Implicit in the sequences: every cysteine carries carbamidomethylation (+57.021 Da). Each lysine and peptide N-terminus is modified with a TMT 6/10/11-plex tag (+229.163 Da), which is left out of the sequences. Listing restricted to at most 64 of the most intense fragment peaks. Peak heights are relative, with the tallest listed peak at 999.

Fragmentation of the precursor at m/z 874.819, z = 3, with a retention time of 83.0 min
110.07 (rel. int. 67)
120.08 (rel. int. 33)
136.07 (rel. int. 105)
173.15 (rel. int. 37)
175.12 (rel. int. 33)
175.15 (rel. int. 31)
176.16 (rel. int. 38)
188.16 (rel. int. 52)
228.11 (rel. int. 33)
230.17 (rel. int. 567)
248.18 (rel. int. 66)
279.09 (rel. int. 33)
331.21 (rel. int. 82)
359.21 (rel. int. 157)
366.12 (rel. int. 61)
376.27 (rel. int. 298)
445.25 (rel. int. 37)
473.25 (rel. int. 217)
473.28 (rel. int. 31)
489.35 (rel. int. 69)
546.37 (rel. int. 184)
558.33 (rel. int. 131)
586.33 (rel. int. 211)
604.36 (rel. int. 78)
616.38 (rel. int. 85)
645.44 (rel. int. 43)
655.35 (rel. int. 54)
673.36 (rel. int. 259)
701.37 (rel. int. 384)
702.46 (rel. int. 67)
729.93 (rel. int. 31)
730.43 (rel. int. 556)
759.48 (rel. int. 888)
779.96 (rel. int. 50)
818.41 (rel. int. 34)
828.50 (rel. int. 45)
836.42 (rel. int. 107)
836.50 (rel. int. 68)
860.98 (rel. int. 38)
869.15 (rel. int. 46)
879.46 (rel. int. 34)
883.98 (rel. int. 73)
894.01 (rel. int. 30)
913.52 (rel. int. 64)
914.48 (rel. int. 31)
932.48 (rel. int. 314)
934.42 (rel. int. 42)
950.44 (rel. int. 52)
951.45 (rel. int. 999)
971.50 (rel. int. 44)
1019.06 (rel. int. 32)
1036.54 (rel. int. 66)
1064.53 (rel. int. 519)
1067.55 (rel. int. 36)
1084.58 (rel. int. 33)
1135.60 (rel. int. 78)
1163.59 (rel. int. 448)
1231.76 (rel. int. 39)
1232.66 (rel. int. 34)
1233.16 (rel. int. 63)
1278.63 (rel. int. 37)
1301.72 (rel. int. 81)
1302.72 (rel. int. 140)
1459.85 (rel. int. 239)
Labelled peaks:
376.27: y1
489.35: y2
546.37: y3
645.44: y4
702.46: y5
759.48: y6
1231.76: y8
616.38: y8^2
1459.85: y10
730.43: y10^2
779.96: y11^2
836.50: y12^2
894.01: y13^2
1019.06: y15^2
359.21: b1
473.25: b2
586.33: b3
673.36: b4
836.42: b5
951.45: b6
1064.53: b7
1163.59: b8
932.48: b12^2
1067.55: b16^2
655.35: b4-H2O
818.41: b5-H2O
934.42: b6-NH3
331.21: a1
445.25: a2
558.33: a3
1036.54: a7
1135.60: a8
869.15: parent-NH3^3
279.09: int. YD
366.12: int. SYD
473.28: int. KN[Deamidated]
701.37: int. PMKN[Deamidated]
136.07: immonium Y
230.17: tag ion
Proposed sequence: ENLSYDLVPMKN[Deamidated]GGVGIK, firm, 99%
Modifications: deamidation on N12
Molecular formula: C109[13C]12H199N24[15N]3O34S
Calculated mass: 2621.4707 Da
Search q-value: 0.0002
From protein: Heat shock protein 105 kDa (Hsph1, Q61699)
Taxon: Mus musculus
Precursor neutral mass: 2621.435 Da
Stretches of unproven order: P9-M10, K11-N12

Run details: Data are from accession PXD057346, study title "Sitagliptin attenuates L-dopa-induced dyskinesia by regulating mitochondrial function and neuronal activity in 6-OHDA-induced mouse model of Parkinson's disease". The specimen is from Mus musculus. Experimental condition: run type: fraction series; material: striatum; mixed conditions: vehicle + L-dopa and sitagliptin + L-dopa; fraction: fraction 07. Digested with trypsin. Recorded with HCD fragmentation (instrument: Orbitrap Exploris 240).